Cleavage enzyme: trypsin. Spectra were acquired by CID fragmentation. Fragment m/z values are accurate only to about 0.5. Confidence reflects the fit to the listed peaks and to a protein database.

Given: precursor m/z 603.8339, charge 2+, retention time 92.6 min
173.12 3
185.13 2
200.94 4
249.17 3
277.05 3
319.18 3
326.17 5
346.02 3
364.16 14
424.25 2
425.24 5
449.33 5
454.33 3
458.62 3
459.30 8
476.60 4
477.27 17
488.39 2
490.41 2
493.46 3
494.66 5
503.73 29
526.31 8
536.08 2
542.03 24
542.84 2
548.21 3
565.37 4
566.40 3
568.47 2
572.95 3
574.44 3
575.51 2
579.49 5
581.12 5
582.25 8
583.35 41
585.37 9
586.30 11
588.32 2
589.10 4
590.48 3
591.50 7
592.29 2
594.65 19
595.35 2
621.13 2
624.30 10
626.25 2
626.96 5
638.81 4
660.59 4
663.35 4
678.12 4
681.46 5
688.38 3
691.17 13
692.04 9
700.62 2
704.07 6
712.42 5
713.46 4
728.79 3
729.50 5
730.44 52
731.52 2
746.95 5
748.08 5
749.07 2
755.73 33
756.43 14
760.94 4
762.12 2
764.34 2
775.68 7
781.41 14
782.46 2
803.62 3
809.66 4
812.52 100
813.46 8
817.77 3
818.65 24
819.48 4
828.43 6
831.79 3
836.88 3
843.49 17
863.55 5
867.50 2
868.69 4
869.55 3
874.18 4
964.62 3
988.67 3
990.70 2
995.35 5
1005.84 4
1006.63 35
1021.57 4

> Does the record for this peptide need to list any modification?
Yes, the peptide has a heavy SILAC label on K11.

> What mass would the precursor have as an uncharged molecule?
1205.653 Da, obtained as 2 × (m/z − 1.00728).

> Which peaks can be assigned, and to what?
  326.17 y3 +NGK[+8.0142]
  425.24 y4 +V
  526.31 y5 +T
  583.35 y6 +G
  730.44 y7 +F
  843.49 y8 +L
  1006.63 y9 +Y
  503.73 y9(2+)
  364.16 b3 +SIY
  477.27 b4 +L
  624.30 b5 +F
  681.46 b6 +G
  782.46 b7 +T
  565.37 y6-18
  712.42 y7-18
  459.30 b4-18
  663.35 b6-18
  863.55 b8-18
  173.12 a2
  449.33 a4
  594.65 precursor-18(2+)
  731.52 y7 13C

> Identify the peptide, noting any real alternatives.
1. SIYLFGTVNGK[+8.0142] (prob. 99%)

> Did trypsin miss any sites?
The peptide contains none.